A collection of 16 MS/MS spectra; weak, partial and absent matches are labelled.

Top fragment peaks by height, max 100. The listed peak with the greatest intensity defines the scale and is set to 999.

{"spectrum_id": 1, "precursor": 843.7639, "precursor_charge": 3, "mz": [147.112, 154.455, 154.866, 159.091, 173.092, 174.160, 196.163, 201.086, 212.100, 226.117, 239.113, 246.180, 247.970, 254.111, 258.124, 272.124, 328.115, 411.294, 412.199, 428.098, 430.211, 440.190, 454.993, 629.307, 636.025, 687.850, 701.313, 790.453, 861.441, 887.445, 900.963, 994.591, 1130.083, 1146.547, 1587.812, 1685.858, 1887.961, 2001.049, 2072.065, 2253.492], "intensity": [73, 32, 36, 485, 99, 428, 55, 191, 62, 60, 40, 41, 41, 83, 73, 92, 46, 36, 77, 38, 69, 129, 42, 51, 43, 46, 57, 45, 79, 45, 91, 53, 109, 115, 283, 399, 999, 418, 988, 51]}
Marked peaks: y1+ +K = 147.112 | y2+ +V = 246.180 | y7+ = 861.441 | y14+ = 1587.812 | y16++ +NV = 900.963 | y17+ +S = 1887.961 | y18+ +I = 2001.049 | y19+ +A = 2072.065 | b2+ +EA = 201.086 | b3+ +A = 272.124 | b3-H2O+ = 254.111 | b4-H2O+ = 440.190 | a2+ = 173.092 | int(AW) = 258.124 | imm. W = 159.091
Candidate peptides:
- EAAWAISNVTISGRPN[+0.9840]QVEQMVK (likely)
- EAAWAISNVTISGRPNQ[+0.9840]VEQMVK (unlikely)
- EAAWAISNVTISGRPNQVEQ[+0.9840]MVK (unlikely)
Too few site-determining ions to place the modification firmly.

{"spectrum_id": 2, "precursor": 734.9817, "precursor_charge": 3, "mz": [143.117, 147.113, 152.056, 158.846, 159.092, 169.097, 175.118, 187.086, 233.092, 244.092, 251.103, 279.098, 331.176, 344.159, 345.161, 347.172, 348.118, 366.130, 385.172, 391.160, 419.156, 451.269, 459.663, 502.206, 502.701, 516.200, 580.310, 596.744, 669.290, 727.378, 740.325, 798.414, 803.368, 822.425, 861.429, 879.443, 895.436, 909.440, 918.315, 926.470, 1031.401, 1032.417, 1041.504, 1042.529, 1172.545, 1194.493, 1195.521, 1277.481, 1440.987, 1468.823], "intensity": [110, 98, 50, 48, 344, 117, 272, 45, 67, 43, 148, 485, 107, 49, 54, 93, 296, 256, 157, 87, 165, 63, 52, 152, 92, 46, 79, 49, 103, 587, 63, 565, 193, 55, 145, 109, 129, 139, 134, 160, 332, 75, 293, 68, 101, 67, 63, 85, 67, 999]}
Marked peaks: y1+ +R = 175.118 | y3+ +YI = 451.269 | y4+ +E = 580.310 | y5+ +F = 727.378 | y6+ +A = 798.414 | y7+ +Q = 926.470 | y8+ +D = 1041.504 | y9+ +M = 1172.545 | b9+ = 918.315 | b9++ = 459.663 | b10+ +L = 1031.401 | b10++ = 516.200 | b12+ +MD = 1277.481 | y7-NH3+ = 909.440 | int(QAF) = 347.172
Candidate peptides:
- YGNHGC[+57.0215]N[+0.9840]GGLMDQAFEYIR (likely)
- YGN[+0.9840]HGC[+57.0215]NGGLMDQAFEYIR (unlikely)
Too few site-determining ions to place the modification firmly.
Species: Caenorhabditis elegans

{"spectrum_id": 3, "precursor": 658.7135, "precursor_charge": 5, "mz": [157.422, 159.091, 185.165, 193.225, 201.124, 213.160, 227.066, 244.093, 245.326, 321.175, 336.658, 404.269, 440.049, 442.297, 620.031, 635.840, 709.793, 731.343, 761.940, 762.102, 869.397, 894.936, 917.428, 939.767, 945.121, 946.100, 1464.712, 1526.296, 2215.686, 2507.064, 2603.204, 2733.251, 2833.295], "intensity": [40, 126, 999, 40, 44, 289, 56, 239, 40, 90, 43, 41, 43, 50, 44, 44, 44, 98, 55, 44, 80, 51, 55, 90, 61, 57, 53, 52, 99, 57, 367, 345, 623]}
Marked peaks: y3+ +SSK = 321.175 | y6+ +SWH = 731.343 | y7+ +W = 917.428 | y12+ = 1464.712 | y22+ = 2603.204 | y24+ +TE = 2833.295 | y24+++ = 945.121 | b2+ +LV = 213.160 | a2+ = 185.165 | int(DQ) = 244.093 | imm. W = 159.091
Candidate peptides:
- LVDQTESEADRAQPFHGTFLEWSWHSSK isolated at M+1 (probable)
Species: Caenorhabditis elegans

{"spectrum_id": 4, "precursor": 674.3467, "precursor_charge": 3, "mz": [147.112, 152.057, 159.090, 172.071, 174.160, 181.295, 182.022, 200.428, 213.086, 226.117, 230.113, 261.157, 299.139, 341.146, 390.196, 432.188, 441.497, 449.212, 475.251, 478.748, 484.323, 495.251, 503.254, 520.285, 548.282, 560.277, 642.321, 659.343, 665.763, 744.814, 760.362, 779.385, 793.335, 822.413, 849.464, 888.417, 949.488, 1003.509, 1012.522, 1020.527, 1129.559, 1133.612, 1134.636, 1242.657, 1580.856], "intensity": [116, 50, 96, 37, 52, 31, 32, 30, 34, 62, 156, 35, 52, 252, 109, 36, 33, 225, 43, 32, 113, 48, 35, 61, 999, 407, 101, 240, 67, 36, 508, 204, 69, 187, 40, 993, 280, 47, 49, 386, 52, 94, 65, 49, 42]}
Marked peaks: y1+ +K = 147.112 | y2+ +N = 261.157 | y4+ +SF = 495.251 | y5+ +F = 642.321 | y6+ +H = 779.385 | y6++ = 390.196 | y8+ +GI = 949.488 | y8++ = 475.251 | y9+ +A = 1020.527 | y10+ +I = 1133.612 | b3+ +RYE = 449.212 | b4+ +V = 548.282 | b6+ +PN[+0.9840] = 760.362 | b7+ +Q = 888.417 | b10+ +IAG = 1129.559 | b11+ +I = 1242.657 | y9-NH3+ = 1003.509 | b3-NH3+ = 432.188 | a4+ = 520.285 | int(PN[+0.9840]) = 213.086 | int(PN[+0.9840]Q) = 341.146
Candidate peptides:
- RYEVPN[+0.9840]QIAGIHFSFNK (confident)
Species: Caenorhabditis elegans

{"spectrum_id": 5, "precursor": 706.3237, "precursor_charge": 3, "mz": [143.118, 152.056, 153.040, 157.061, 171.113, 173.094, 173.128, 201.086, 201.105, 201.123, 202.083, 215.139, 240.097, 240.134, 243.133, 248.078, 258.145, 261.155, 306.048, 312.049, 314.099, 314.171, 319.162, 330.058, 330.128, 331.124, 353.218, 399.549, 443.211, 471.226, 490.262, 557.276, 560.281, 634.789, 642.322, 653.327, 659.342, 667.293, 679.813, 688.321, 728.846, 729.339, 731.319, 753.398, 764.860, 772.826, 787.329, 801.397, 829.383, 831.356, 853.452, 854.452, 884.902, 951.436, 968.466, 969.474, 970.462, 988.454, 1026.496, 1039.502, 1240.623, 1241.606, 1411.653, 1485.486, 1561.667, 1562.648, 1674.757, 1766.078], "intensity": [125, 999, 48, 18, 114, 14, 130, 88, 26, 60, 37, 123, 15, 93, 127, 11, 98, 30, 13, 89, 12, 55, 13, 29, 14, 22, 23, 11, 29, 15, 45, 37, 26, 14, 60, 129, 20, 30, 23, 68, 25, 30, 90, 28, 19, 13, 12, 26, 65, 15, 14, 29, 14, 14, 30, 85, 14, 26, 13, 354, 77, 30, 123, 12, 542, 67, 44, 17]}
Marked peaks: y3+ +GDK = 319.162 | y7+ = 731.319 | y9+ +EK = 988.454 | y12++ +ETD = 667.293 | y14+ +PM = 1561.667 | y15+ +I = 1674.757 | b2+ +IE = 243.133 | b3+ +A = 314.171 | b4+ +E = 443.211 | y9-H2O+ = 970.462 | y14-NH3++ = 772.826 | a2+ = 215.139 | int(EAE) = 330.128 | int(EIPM) = 471.226
Candidate peptides:
- IEAEIPMETDEKPAEDGDK (probable)
Species: Caenorhabditis elegans

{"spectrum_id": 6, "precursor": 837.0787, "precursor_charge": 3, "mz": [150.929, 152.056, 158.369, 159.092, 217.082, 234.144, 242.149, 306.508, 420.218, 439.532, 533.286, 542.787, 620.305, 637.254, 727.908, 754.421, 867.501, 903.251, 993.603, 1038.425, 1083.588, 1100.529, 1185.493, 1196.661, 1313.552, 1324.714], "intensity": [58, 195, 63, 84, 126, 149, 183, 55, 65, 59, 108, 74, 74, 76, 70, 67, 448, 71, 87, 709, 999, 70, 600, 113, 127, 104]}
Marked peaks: y2+ +SK = 234.144 | y3+ +W = 420.218 | y5+ +AE = 620.305 | y9+ = 1038.425 | y10+ +F = 1185.493 | y11+ +Q = 1313.552 | b7+ = 754.421 | b8+ +I = 867.501 | b10+ +SE = 1083.588 | b11+ +I = 1196.661 | b12+ +Q = 1324.714 | b10-H2O++ = 533.286 | int(SE) = 217.082 | int(QI) = 242.149 | imm. W = 159.092
Candidate peptides:
- AQIRN[+0.9840]GLISEIQFSSEDAEWSK (likely)
- AQ[+0.9840]IRNGLISEIQFSSEDAEWSK (unlikely)
Too few site-determining ions to place the modification firmly.
Species: Caenorhabditis elegans

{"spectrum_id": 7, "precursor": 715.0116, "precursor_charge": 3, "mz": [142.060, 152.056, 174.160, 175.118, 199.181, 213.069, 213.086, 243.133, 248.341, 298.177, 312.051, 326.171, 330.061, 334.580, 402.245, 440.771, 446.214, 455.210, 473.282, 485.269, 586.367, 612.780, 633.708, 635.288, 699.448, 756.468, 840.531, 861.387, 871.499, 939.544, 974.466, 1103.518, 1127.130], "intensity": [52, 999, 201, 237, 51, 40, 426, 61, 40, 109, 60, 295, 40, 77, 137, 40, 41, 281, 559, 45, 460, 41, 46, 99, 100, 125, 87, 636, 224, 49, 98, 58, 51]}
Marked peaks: y1+ +R = 175.118 | y3+ +VQ = 402.245 | y4+ +A = 473.282 | y5+ +L = 586.367 | y6+ +L = 699.448 | y7+ +G = 756.468 | y8+ +N[+0.9840] = 871.499 | b5+ = 485.269
Candidate peptides:
- VSGQLNEDADENN[+0.9840]GLLAVQR (probable)
Species: Caenorhabditis elegans

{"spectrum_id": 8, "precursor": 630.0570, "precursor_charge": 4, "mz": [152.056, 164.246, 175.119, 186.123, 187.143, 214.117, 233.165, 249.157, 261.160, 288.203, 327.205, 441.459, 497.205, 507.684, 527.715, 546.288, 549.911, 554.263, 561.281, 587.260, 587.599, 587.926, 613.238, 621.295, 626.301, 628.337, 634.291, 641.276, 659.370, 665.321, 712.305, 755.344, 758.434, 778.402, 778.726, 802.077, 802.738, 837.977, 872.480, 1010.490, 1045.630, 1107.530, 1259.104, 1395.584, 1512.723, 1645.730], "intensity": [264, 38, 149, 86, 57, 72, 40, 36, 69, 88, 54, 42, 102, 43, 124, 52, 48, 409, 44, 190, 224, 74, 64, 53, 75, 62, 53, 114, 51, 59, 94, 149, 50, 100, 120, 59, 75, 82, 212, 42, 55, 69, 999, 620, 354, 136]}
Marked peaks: y1+ +R = 175.119 | y2+ +L = 288.203 | y4+ +EE = 546.288 | y5+ +I = 659.370 | y6+ +V = 758.434 | y7+ +N = 872.480 | b8++ = 527.715 | b10++ +IN = 641.276 | b11+ +N = 1395.584 | b13+ +LH = 1645.730 | b14+++ +N = 587.260 | precursor++ = 1259.104 | int(NVI) = 327.205 | b14+++ isotope = 587.599
Candidate peptides:
- RSQDH[+57.0215]DEEINNLHNVIEELR (unlikely)
- [+57.0215]-RSQDHDEEINNLHNVIEELR (unlikely)
Too few site-determining ions to place the modification firmly.

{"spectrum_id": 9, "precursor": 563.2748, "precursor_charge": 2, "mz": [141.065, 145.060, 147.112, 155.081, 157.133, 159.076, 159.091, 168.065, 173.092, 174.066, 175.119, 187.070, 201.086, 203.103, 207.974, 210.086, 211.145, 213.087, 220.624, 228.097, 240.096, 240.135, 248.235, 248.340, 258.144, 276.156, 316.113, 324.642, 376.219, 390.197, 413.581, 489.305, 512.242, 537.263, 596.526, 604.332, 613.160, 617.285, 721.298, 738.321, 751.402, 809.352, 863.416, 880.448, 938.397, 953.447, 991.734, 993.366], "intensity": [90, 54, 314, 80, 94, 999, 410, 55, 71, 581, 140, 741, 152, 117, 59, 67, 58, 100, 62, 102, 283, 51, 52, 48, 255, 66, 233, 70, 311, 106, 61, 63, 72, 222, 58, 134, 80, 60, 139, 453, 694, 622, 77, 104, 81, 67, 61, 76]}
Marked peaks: y1+ +K = 147.112 | y3+ +TQ = 376.219 | y4+ +L = 489.305 | y5+ +D = 604.332 | y6+ +F = 751.402 | y7+ +E = 880.448 | b2+ +GS = 145.060 | y2-NH3+ = 258.144 | y7-NH3+ = 863.416 | b3-H2O+ = 228.097
Candidate peptides:
- GSTEFDLTQK (confident)
Species: Caenorhabditis elegans

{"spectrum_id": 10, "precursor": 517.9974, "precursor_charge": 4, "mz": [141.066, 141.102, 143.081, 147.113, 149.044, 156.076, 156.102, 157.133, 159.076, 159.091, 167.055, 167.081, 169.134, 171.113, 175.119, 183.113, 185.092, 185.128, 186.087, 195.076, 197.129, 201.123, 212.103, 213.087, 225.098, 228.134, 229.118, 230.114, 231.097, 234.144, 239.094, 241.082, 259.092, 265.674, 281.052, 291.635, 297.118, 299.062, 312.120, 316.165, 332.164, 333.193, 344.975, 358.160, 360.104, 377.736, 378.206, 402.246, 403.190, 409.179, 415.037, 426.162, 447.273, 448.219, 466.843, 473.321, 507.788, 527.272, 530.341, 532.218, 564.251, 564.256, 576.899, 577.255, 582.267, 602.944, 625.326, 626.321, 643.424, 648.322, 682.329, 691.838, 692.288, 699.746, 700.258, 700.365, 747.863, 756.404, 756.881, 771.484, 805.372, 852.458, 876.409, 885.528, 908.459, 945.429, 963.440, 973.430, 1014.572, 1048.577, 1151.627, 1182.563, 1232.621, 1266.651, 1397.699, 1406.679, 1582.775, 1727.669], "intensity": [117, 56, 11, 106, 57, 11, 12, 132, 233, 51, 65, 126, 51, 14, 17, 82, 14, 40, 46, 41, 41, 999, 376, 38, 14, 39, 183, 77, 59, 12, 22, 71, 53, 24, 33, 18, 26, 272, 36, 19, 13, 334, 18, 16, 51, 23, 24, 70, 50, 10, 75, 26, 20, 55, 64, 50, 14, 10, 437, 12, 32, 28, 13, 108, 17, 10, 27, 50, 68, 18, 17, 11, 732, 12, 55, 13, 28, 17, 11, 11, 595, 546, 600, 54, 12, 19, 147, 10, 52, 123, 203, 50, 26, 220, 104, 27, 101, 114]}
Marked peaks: y1+ +K = 147.113 | y4+ +GLR = 473.321 | y5+ +G = 530.341 | y5++ = 265.674 | y6+ +L = 643.424 | y7+ +Q = 771.484 | y8+ +N = 885.528 | y9+ +E = 1014.572 | y9++ = 507.788 | y10+ +H = 1151.627 | y11+ +N[+0.9840] = 1266.651 | y12+ +M = 1397.699 | y14+ +AN = 1582.775 | b2+ +DL = 229.118 | b3+ +E = 358.160 | y7-NH3++ = 377.736 | y13-NH3++ = 747.863 | a2+ = 201.123 | int(LGG) = 228.134
Candidate peptides:
- DLEEANMN[+0.9840]HENQLGGLRK (probable)
- DLEEAN[+0.9840]MNHENQLGGLRK (unlikely)
Too few site-determining ions to place the modification firmly.
Species: Caenorhabditis elegans

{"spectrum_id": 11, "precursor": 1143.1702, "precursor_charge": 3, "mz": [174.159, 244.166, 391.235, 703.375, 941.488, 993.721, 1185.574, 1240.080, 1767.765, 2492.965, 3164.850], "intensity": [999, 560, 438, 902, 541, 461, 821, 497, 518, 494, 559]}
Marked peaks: y2+ +PK = 244.166 | y3+ +F = 391.235 | y6+ +PTN = 703.375 | b10+ = 1185.574
Candidate peptides:
- RLEDTVNLEDYGDDQENQEDENTPTNFPK isolated at M+2 (possible)

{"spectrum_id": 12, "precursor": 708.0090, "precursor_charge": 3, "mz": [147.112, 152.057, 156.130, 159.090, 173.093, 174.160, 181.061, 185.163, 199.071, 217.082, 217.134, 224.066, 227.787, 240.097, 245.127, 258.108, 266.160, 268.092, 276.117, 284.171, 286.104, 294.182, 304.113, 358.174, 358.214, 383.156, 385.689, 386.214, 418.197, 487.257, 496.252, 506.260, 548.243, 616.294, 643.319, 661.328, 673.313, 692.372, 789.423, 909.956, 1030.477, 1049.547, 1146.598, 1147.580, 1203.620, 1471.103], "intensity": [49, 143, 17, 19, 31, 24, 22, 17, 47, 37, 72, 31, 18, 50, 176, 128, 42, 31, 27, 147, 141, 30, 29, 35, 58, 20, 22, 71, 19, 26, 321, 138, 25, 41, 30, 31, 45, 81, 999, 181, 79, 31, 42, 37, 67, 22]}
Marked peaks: y1+ +K = 147.112 | y2+ +H = 284.171 | y4+ +PD = 496.252 | y6+ +PV = 692.372 | y7+ +P = 789.423 | y9+ +PY = 1049.547 | y10+ +P = 1146.598 | y11+ +G = 1203.620 | y16++ = 909.956 | b2+ +[+27.9949]-TS = 217.082 | b3+ +S = 304.113 | b5+ +PF = 548.243 | b6+ +I = 661.328 | y2-H2O+ = 266.160 | y7-H2O++ = 386.214 | b2-H2O+ = 199.071 | b3-H2O+ = 286.104 | b4-H2O+ = 383.156 | b6-H2O+ = 643.319 | a3+ = 276.117 | int(PF-CO) = 217.134 | int(PF) = 245.127 | int(PPV) = 294.182 | int(PPY) = 358.174 | int(PFI) = 358.214 | int(PFIE) = 487.257 | int(PPVPD) = 506.260 | int(PFIEE) = 616.294
Candidate peptides:
- [+27.9949]-TSSPFIEEGPPYPPVPDHK (likely)
- TS[+27.9949]SPFIEEGPPYPPVPDHK (unlikely)
- T[+27.9949]SSPFIEEGPPYPPVPDHK (unlikely)
Too few site-determining ions to place the modification firmly.
Species: Caenorhabditis elegans

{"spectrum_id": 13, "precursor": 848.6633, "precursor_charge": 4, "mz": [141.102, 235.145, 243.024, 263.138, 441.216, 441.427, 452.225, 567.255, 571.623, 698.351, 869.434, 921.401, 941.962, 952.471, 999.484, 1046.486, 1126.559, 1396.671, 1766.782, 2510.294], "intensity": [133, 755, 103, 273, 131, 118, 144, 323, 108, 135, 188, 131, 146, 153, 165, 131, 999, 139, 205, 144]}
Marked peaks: y3+ +NYR = 452.225 | y4+ +N[+0.9840] = 567.255 | y6++ +WK = 441.216 | y7+ +A = 952.471 | y15++ = 869.434 | b2+ +YV = 263.138 | b10+ = 1126.559 | b13++ +PAT = 698.351 | a2+ = 235.145
Candidate peptides:
- YVLTGRYDSAPATDGSGTALGWTVAWKN[+0.9840]NYR (probable)
- YVLTGRYDSAPATDGSGTALGWTVAWKNN[+0.9840]YR (unlikely)
Too few site-determining ions to place the modification firmly.
Species: Streptomyces avidinii

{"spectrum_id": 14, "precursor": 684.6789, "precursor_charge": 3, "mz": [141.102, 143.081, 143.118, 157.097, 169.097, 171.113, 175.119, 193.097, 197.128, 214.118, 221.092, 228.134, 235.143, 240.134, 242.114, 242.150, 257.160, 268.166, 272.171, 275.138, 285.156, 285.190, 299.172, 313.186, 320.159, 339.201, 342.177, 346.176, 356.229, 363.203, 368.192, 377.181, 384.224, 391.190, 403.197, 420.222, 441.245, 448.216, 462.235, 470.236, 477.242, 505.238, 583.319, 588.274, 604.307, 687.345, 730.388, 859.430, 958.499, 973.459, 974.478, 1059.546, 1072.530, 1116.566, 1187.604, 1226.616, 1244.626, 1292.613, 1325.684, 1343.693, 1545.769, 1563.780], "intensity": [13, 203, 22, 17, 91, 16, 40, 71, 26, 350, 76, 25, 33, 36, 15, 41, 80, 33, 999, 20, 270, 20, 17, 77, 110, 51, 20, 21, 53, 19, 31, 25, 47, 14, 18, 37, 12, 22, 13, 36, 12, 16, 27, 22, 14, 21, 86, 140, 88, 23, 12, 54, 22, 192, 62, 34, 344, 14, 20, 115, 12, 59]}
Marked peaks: nothing assigned
Candidate peptides: none found

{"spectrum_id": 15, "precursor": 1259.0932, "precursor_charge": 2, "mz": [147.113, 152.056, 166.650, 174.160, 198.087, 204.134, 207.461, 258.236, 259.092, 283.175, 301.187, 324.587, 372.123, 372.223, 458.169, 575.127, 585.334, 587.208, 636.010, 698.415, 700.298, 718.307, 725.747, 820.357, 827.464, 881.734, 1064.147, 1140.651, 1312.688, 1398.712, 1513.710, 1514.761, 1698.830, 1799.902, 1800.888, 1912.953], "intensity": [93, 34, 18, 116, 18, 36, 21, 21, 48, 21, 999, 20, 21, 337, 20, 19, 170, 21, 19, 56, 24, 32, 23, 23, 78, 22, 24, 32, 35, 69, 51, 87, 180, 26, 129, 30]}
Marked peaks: y1+ +K = 147.113 | y2+ +G = 204.134 | y3+ +P = 301.187 | y4+ +A = 372.223 | y6+ +NV = 585.334 | y7+ +I = 698.415 | y8+ +E = 827.464 | y14+ = 1398.712 | y17+ +GQN[+0.9840] = 1698.830 | y19+ +LT = 1912.953 | b2+ +EE = 259.092 | b6+ = 718.307 | y3-H2O+ = 283.175 | b3-H2O+ = 372.123 | b5-H2O+ = 587.208 | b6-H2O+ = 700.298
Candidate peptides:
- EEMSQLTGQN[+0.9840]SGDVNVEINVAPGK (possible)
- EEMSQLTGQ[+0.9840]NSGDVNVEINVAPGK (unlikely)
- EEMSQLTGQNSGDVN[+0.9840]VEINVAPGK (unlikely)
Too few site-determining ions to place the modification firmly.
Species: Homo sapiens

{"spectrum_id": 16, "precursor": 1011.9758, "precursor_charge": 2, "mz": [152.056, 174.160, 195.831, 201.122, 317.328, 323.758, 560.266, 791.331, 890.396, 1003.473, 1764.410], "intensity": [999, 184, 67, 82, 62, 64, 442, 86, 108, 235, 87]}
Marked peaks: y6+ = 560.266 | y8+ +C[+57.0215]A = 791.331 | y9+ +V = 890.396 | y10+ +I = 1003.473 | b2+ +TV = 201.122
Candidate peptides:
- TVFESNENVIVC[+57.0215]APN[+0.9840]GSGK (likely)

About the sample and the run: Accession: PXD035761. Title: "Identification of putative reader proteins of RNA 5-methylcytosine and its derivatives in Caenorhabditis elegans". Sample origin: Caenorhabditis elegans. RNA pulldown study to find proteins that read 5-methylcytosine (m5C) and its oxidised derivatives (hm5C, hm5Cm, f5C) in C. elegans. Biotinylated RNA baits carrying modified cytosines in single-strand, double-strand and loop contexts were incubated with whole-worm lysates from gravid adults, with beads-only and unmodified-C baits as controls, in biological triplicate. Digestion: trypsin. Measured on Q Exactive. Peaks come from MaxQuant's processed lists, in which most multiply charged fragments are given as 1+.